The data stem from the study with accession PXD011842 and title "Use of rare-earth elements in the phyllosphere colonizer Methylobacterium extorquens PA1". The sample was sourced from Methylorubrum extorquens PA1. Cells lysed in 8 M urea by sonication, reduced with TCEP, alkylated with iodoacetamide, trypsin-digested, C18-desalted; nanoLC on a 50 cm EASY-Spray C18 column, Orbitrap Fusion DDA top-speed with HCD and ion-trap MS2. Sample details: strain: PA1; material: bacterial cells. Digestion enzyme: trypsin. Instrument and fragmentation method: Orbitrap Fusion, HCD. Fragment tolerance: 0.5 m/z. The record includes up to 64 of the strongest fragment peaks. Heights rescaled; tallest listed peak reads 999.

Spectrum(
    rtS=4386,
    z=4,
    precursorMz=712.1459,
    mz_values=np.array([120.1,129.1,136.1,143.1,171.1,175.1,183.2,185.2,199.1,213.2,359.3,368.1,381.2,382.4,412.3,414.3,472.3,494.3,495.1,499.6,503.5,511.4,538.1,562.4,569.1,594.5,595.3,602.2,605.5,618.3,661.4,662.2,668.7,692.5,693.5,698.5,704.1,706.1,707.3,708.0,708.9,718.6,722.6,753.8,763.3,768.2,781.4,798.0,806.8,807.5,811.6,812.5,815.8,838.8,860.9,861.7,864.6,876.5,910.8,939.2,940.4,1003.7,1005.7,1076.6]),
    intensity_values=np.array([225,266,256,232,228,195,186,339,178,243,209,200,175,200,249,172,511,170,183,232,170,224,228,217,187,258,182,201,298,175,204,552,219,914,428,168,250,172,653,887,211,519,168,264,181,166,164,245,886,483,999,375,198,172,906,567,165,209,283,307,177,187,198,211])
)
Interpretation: VLQAVTTAGYTEPTPIQAQAIPHVLAR
Reliability: 99%
Close rivals: -
PTMs: none
Chemical formula: C128H209N35O38
Calculated monoisotopic mass: 2844.5498 Da
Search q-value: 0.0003
Ion assignments: y1 at 175.1, y3 at 359.3, y5 at 595.3, y6 at 692.5, y8 at 876.5, y13^2 at 707.3, y13^3 at 472.3, y15^2 at 806.8, b2 at 213.2, b4 at 412.3, b5 at 511.4, b5-NH3 at 494.3, a2 at 185.2, Y immonium at 136.1, y6 M+1 at 693.5